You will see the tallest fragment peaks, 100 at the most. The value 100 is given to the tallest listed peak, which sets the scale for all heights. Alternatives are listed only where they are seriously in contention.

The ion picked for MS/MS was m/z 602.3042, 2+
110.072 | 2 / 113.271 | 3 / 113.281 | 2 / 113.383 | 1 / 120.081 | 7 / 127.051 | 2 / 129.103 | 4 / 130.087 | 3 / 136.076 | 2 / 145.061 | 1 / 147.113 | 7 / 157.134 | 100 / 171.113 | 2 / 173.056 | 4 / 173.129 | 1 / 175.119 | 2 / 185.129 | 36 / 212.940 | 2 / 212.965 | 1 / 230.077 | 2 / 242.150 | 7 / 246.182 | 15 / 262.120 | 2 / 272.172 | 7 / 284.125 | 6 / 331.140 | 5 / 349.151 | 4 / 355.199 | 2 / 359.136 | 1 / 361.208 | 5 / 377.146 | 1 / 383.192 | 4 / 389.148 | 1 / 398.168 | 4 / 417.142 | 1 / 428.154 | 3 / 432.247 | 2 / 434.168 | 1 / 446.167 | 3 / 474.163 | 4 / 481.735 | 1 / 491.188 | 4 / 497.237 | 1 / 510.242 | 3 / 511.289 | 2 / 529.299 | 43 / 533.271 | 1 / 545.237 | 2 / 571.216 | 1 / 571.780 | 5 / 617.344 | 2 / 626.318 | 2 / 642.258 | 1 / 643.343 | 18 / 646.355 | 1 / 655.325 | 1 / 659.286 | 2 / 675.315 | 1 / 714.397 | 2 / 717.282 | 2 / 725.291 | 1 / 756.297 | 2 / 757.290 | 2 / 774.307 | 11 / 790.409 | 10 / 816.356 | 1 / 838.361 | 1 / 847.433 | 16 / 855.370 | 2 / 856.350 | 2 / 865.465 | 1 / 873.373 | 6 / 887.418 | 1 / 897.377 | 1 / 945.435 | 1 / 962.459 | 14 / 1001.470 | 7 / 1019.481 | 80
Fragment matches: 120.081: Imm-F, 129.103: y(1)-H2O, 130.087: y(1)-NH3, 145.061: int(GN[+0.9840]-CO), 147.113: y(1), 157.134: a(2), 171.113: int(LG), 173.056: int(GN[+0.9840]), 185.129: b(2), 230.077: int(GN[+0.9840]G), 242.150: b(3), 246.182: y(2), 262.120: int(FN), 284.125: int(PAD), 361.208: y(3), 377.146: int(GN[+0.9840]GF), 383.192: int(PADV), 398.168: int(NPAD), 432.247: y(4), 434.168: int(N[+0.9840]GFN), 481.735: y(9)++, 510.242: y(10)++, 511.289: y(5)-H2O, 529.299: y(5), 626.318: y(6)-NH3, 643.343: y(6), 675.315: b(7), 790.409: y(7), 847.433: y(8), 945.435: y(9)-NH3, 962.459: y(9), 1001.470: y(10)-H2O, 1019.481: y(10)
ID: ALGN[+0.9840]GFNPADVK (secure, 99%)
Modifications: deamidation on N4
Calculated mass: 1202.5932 Da
Mass error: +0.6 ppm
Bond coverage: 10 of 11
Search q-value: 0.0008
Protein: Methanethiol oxidase (selenbp1, Q6PHD9)
Protein positions: 209-220
Organism: Danio rerio
Stretches of unproven order: A1-L2

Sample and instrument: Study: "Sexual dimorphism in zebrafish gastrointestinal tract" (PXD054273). Organism(s): Danio rerio. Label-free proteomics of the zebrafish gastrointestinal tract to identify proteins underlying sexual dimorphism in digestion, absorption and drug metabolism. Experimental condition: material: gastrointestinal tract. The proteins underwent trypsin digestion. The fragmentation method was HCD, and the measurements were made on Q Exactive HF.